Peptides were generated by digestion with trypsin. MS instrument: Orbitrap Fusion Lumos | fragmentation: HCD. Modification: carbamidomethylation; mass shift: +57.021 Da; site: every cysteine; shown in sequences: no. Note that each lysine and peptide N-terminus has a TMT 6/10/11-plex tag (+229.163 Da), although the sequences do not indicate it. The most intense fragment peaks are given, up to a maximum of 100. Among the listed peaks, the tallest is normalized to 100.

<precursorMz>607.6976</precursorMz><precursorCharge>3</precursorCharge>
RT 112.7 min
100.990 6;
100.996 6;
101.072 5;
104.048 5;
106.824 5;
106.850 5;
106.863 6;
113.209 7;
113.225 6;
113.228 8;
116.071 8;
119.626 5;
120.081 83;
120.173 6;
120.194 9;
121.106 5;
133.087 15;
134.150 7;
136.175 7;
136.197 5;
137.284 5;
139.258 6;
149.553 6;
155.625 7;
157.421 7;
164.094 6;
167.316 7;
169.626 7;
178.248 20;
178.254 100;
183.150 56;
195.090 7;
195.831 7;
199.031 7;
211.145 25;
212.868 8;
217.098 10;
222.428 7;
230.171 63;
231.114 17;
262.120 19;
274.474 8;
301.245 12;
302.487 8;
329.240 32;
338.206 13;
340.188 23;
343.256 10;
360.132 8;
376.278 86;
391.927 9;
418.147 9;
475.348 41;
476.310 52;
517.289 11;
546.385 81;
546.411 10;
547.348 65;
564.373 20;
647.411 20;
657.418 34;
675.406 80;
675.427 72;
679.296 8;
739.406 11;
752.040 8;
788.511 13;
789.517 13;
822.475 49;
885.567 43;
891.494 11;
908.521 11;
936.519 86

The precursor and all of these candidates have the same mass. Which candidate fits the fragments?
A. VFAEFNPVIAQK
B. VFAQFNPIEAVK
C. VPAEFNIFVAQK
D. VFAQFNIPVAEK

Candidate B, VFAQFNPIEAVK.

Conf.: 0.99
Peak assignments: 376.278: y_1, 475.348: y_2, 546.385: y_3, 675.427: y_4, 788.511: y_5, 885.567: y_6, 329.240: b_1, 476.310: b_2, 547.348: b_3, 675.406: b_4, 822.475: b_5, 936.519: b_6, 657.418: y_4-H2O, 301.245: a_1, 647.411: a_4, 908.521: a_6, 183.150: internal PI-CO, 211.145: internal PI, 262.120: internal FN, 340.188: internal PIE, 101.072: imm(Q), 120.081: imm(F), 230.171: intact tag